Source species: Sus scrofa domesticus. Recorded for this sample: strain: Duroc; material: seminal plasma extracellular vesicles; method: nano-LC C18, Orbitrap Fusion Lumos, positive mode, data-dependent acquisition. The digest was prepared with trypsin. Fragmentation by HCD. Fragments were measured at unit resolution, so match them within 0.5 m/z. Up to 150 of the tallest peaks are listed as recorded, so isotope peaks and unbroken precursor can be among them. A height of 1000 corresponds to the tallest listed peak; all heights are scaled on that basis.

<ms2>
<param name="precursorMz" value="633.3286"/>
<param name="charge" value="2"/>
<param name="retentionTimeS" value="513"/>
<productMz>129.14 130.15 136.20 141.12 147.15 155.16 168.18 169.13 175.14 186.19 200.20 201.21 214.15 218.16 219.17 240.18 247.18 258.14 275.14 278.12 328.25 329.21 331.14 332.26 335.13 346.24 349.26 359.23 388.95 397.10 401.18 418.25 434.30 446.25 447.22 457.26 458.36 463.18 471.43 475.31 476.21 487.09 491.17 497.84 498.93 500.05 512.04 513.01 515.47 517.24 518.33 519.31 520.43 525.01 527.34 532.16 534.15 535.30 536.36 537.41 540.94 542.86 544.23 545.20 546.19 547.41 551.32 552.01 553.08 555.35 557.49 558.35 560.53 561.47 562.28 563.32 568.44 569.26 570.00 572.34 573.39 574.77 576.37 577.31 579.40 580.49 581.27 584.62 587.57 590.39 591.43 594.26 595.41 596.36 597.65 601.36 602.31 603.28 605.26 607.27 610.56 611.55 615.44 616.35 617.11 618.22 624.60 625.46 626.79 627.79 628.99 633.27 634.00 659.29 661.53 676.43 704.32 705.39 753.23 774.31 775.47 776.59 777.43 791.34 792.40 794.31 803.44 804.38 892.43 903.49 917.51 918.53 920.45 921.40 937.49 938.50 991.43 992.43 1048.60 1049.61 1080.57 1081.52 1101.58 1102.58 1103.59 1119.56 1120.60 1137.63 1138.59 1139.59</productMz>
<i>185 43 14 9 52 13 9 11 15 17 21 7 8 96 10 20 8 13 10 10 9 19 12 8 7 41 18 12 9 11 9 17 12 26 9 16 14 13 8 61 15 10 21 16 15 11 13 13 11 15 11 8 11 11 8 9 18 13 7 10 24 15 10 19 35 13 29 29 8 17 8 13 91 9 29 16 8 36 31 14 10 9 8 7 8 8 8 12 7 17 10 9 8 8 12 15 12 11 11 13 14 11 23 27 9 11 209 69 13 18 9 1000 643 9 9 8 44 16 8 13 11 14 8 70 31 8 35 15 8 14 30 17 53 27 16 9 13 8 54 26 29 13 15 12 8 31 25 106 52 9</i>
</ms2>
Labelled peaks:
y1 147.15
y2 218.16
y3 346.24
y4 475.31
y5 590.39
y6 704.32
y7 803.44
y8 917.51
y9 1080.57
y9^2+ 540.94
y10 1137.63
y10^2+ 569.26
b2 186.19
b3 349.26
b4 463.18
b5 562.28
b6 676.43
b7 791.34
b8 920.45
b9 1048.60
b10 1119.56
y1-H2O 129.14
y2-H2O 200.20
y3-H2O 328.25
y3-NH3 329.21
y4-H2O 457.26
y5-H2O 572.34
b2-H2O 168.18
b2-NH3 169.13
b3-H2O 331.14
b4-NH3 446.25
b5-NH3 545.20
b6-NH3 659.29
b10-H2O 1101.58
b10^2+ or y10-H2O^2+ 560.53
parent-H2O^2+ 624.60
b4-NH3 isotope 447.22
y4 isotope 476.21
y6 isotope 705.39
b7 isotope 792.40
y7 isotope 804.38
y8 isotope 918.53
b8 isotope 921.40
b9 isotope 1049.61
y9 isotope 1081.52
y10 isotope 1138.59
Candidates, best first: {"KGYNVNDEKAK": 0.99}
PTMs: none; Molecular formula: C54H88N16O19; Matched intensity: 37%; Neutral mass: 1264.643 Da; Order taken from the database: none